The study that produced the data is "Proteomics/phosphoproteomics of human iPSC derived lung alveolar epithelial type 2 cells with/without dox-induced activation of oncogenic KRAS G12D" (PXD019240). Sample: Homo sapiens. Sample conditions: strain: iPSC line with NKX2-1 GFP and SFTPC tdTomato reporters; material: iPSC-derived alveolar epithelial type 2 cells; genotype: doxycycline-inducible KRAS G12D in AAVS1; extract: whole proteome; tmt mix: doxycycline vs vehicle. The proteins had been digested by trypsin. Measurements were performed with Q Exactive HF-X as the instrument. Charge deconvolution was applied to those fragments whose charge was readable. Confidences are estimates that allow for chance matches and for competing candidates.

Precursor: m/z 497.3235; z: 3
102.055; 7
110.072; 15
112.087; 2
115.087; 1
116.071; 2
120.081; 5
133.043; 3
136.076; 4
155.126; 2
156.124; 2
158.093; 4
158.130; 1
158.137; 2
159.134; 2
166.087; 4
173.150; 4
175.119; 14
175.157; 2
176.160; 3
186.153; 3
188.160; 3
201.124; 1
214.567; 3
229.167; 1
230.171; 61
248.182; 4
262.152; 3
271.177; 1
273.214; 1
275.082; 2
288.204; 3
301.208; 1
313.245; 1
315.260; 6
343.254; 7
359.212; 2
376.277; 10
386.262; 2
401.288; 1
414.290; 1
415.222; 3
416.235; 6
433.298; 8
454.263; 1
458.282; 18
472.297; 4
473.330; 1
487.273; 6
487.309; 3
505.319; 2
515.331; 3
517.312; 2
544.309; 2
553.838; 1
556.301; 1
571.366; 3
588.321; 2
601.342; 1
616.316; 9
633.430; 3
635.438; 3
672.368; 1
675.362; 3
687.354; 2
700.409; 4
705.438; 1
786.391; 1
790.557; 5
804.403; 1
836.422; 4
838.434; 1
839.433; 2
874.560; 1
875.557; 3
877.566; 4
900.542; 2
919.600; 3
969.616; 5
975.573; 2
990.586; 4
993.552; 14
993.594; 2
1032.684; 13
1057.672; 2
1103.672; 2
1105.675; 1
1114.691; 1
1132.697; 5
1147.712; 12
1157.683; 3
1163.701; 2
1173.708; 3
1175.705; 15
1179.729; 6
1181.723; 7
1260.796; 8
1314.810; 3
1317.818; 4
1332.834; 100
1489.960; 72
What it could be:
1) (tmt)-IDIEK(tmt)GK(tmt)	70%
2) (tmt)-LDLEK(tmt)GK(tmt)	25%
The sequence fits with Ile and with Leu.
Observed mass: 1488.949 Da
Annotated peaks (best match):
y1: 376.277
y2: 433.298
y3: 790.557
y4: 919.600
y5: 1032.684
y6: 1147.712
b1: 343.254
b2: 458.282
b3: 571.366
b4: 700.409
b5: 1057.672
b6: 1114.691
a1: 315.260
prec: 1489.960
E immonium: 102.055
tag ion: 230.171